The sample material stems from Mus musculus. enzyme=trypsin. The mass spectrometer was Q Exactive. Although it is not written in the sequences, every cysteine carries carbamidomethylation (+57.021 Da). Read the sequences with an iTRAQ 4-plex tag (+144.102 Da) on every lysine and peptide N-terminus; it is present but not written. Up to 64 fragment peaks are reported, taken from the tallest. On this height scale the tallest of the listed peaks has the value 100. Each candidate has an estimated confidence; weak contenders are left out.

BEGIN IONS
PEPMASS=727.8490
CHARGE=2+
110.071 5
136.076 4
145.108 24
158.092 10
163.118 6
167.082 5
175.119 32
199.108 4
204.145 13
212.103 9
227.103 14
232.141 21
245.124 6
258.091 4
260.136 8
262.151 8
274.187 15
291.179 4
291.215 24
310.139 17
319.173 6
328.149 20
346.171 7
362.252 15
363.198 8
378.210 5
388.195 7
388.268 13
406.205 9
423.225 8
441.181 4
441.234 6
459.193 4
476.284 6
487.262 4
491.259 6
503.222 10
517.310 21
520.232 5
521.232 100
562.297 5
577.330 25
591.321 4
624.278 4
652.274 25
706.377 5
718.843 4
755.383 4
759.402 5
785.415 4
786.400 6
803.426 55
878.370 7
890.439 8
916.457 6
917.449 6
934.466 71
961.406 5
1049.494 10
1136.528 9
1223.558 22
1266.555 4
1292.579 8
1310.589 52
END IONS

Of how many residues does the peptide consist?
12 residues long.

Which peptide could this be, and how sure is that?
SSSDMPETITSR - almost certain

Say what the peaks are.
175.119 → y1
262.151 → y2
363.198 → y3
476.284 → y4
577.330 → y5
706.377 → y6
803.426 → y7
934.466 → y8
1049.494 → y9
1136.528 → y10
1223.558 → y11
232.141 → b1
319.173 → b2
406.205 → b3
521.232 → b4
652.274 → b5
878.370 → b7
158.092 → y1-NH3
245.124 → y2-NH3
346.171 → y3-NH3
785.415 → y7-H2O
786.400 → y7-NH3
916.457 → y8-H2O
917.449 → y8-NH3
388.195 → b3-H2O
503.222 → b4-H2O
961.406 → b8-H2O
204.145 → a1
291.179 → a2
378.210 → a3
624.278 → a5
718.843 → parent-H2O^2
199.108 → int. PE-CO
227.103 → int. PE
310.139 → int. PET-H2O
328.149 → int. PET
441.234 → int. PETI
459.193 → int. MPET
145.108 → tag ion

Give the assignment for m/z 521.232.
The signal at m/z 521.232 is annotated b4: the first 4 residues (SSSD), charge 1+.

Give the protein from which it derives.
Signal peptide peptidase (Hm13, Q9D8V0), residues 62 to 73 (shared; other genes: 1).

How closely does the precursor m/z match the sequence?
Computed m/z 727.8493, giving -0.4 ppm error.